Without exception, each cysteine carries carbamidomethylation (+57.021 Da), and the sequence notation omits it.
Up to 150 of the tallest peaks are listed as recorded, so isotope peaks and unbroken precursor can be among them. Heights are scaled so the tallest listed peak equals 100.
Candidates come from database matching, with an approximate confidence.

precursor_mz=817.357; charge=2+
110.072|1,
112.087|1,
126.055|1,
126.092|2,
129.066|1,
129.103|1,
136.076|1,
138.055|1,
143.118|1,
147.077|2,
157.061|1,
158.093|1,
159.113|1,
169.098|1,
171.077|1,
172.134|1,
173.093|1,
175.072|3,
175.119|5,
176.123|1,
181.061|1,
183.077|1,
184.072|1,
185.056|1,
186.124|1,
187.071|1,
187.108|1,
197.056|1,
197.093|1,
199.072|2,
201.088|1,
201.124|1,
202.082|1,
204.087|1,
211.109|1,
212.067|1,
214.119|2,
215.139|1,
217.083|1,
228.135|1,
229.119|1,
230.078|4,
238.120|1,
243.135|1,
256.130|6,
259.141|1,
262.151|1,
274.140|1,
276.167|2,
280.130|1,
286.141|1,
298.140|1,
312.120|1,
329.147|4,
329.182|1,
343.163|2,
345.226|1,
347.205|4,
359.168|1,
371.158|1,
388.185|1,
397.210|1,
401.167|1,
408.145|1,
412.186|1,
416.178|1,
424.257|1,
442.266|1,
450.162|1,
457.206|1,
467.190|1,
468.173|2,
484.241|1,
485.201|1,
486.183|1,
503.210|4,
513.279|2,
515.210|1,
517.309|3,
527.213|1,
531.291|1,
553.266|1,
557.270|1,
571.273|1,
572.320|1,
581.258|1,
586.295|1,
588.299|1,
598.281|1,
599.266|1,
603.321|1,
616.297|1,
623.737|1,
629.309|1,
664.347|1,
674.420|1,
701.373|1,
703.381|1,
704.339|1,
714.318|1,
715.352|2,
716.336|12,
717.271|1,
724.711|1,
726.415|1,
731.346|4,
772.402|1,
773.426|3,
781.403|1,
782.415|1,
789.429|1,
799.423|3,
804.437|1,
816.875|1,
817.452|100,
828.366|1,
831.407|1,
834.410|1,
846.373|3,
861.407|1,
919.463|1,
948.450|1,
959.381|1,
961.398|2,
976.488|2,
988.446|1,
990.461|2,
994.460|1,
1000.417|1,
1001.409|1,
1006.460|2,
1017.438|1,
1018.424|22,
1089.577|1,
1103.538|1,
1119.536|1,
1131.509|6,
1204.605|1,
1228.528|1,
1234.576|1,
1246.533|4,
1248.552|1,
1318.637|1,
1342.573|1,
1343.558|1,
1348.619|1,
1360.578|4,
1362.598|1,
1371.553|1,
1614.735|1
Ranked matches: not identified

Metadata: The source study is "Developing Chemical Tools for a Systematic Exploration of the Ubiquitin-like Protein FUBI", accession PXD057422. Taxonomy: Homo sapiens. Experimental condition: strain: HEK293T; material: cell lysate pulldown; extract: neutravidin affinity pulldown. The proteins were cleaved with trypsin. The instrument was Orbitrap Exploris 480. The peak lists were processed by MaxQuant, which moves fragments of known charge to their 1+ m/z.